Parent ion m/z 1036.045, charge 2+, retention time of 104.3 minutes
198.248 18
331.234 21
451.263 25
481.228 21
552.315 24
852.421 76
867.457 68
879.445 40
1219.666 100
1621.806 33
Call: TVIHTDNAPAAIGTYSQAIK - strong, 90%
PTMs: none; Elemental formula: C91H147N25O30; Theoretical neutral mass: 2070.0746 Da; Matched intensity: 83%; Bond coverage: 6 of 19; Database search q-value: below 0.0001; Organism: Pseudomonas aeruginosa; Precursor neutral mass: 2070.075 Da
Peak annotations: 331.234 -> y3+; 867.457 -> y8+; 1219.666 -> y12+; 879.445 -> y17++; 451.263 -> b4+; 552.315 -> b5+; 852.421 -> b8+

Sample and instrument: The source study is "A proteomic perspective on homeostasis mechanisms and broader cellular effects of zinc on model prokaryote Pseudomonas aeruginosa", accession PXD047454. organism=Pseudomonas aeruginosa PAO1. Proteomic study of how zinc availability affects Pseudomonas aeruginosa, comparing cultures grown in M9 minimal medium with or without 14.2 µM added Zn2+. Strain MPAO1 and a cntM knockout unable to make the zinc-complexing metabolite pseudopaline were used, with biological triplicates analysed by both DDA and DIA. Sample details: material: cells; medium: M9 minimal medium; time: 16 h (mid-log phase). The enzyme used for digestion was trypsin. Measured on Q Exactive.